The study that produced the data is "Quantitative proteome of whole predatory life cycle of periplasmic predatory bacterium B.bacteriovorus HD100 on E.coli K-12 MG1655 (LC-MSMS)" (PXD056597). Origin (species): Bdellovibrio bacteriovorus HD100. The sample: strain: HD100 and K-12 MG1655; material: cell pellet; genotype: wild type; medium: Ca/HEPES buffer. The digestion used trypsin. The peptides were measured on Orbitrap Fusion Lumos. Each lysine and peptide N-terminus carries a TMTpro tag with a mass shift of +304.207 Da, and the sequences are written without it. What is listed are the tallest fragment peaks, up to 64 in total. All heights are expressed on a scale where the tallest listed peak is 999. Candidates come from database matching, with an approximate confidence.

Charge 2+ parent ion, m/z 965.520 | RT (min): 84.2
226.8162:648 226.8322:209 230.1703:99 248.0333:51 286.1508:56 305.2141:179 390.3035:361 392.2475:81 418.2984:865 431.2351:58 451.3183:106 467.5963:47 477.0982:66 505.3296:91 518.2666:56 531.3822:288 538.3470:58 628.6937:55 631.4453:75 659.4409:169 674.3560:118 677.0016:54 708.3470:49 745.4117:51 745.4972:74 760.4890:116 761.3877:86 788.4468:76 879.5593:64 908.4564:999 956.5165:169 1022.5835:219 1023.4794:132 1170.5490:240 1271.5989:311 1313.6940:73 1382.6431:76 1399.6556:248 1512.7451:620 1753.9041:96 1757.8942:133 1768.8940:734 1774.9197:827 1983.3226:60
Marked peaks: 431.24 y4+, 518.27 y5+ +S, 674.36 y7+ +GV, 761.39 y8+ +S, 908.46 y9+ +F, 1023.48 y10+ +D, 1170.55 y11+ +F, 1271.60 y12+ +T, 1399.66 y13+ +Q, 1512.75 y14+ +L, 418.30 b1+ +I, 531.38 b2+ +L, 659.44 b3+ +Q, 760.49 b4+ +T, 1022.58 b6+ +FD, 1313.69 b9+ +FSG, 286.15 y3-NH3+, 1382.64 y13-NH3+, 390.30 a1+, 631.45 a3+, 956.52 precursor-H2O++, 305.21 tag ion
Top candidate: ILQTFDFSGVSQGAR (prob. 99%)
Mods: only the fixed ones
Molecular formula: C80[13C]7H137N21[15N]2O26
Calculated mass: 1929.0281 Da
Explained intensity: 60%
Backbone bonds with an ion: 11 of 14
Protein match: Putative O-antigen ligase WaaL (Bd1674, Q6MMF8)
Position in protein: 256-270
Species: Bdellovibrio bacteriovorus